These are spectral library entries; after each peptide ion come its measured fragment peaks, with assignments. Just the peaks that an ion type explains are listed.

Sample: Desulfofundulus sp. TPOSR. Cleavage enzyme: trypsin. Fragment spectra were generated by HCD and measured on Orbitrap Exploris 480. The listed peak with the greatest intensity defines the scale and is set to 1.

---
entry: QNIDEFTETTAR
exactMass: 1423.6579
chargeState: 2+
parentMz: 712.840
masses: [101.071,120.081,175.120,200.141,215.116,225.099,226.082,228.136,229.118,243.110,245.078,246.158,328.202,338.184,339.167,347.205,356.195,358.164,430.243,448.253,453.212,454.196,577.297,582.257,583.238,660.337,678.345,703.834,704.335,807.402,825.413,936.440,954.456,1051.478,1069.485,1182.569,1296.620]
heights: [0.15,0.03,0.12,0.06,0.05,0.28,0.25,0.04,0.08,0.43,0.20,0.07,0.04,0.07,0.18,0.10,0.10,0.05,0.03,0.27,0.15,0.25,0.26,0.05,0.10,0.03,0.72,0.77,0.90,0.03,0.71,0.12,0.50,0.08,1.00,0.38,0.09]
annotation: ["a1","imm F","y1","internal NI-CO","a2","b2-H2O","b2-NH3","internal NI","internal ID","b2","internal DE","y2","a3","b3-H2O","b3-NH3","y3","b3","internal IDE","y4-H2O","y4","b4-H2O","b4-NH3","y5","b5-H2O","b5-NH3","y6-H2O","y6","parent-H2O 2+","parent-H2O 2+ M+1","y7-H2O","y7","y8-H2O","y8","y9-H2O","y9","y10","y11"]
Estimated confidence: 0.99

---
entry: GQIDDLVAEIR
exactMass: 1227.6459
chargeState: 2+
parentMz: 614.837
masses: [102.056,158.093,169.062,175.120,186.088,201.124,229.120,288.204,299.173,344.147,397.174,417.246,457.228,488.285,577.319,587.353,700.442,815.465,912.482,930.494,1025.572,1043.578]
heights: [0.04,0.04,0.33,0.10,0.87,0.05,0.05,0.17,0.06,0.08,0.04,0.07,0.03,0.36,0.03,0.38,0.24,0.41,0.04,1.00,0.03,0.70]
annotation: ["imm E","a2","b2-NH3","y1","b2","internal ID-CO","internal ID","y2","b3","internal IDD","b4-NH3","y3","internal IDDL","y4","y10-H2O 2+","y5","y6","y7","y8-H2O","y8","y9-H2O","y9"]
Estimated confidence: 0.90

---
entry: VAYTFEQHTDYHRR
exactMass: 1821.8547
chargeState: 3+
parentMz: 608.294
masses: [110.072,112.088,120.082,136.076,143.118,171.113,175.120,237.124,239.115,249.125,265.119,316.176,334.179,336.158,492.742,497.237,548.264,551.596,551.926,556.773,612.295,621.296,631.344,686.321,694.829,729.349,736.347,736.842,745.353,817.880,818.377,826.886,830.393,853.396,853.896,862.405,967.456]
heights: [0.04,0.02,0.02,0.49,0.38,0.26,0.17,0.06,0.04,0.02,0.04,0.05,0.02,0.02,0.05,0.04,0.04,0.04,0.05,0.13,0.04,0.18,0.20,0.06,0.49,0.02,0.05,0.10,0.73,0.13,0.20,1.00,0.03,0.08,0.10,0.66,0.03]
annotation: ["imm H","imm R-NH3","imm F","imm Y","a2","b2","y1","internal YT-CO","internal HT","internal TF","internal YT","y4 2+","b3","internal AYT","y7 2+","y11 3+","y8-NH3 2+","y12 3+","y12 3+ M+1","y8 2+","y9-H2O 2+","y9 2+","y4","y10-NH3 2+","y10 2+","y5-NH3","y11-H2O 2+","y11-NH3 2+","y11 2+","y12-H2O 2+","y12-NH3 2+","y12 2+","y6-NH3","y13-H2O 2+","y13-NH3 2+","y13 2+","y7-NH3"]
Estimated confidence: 0.99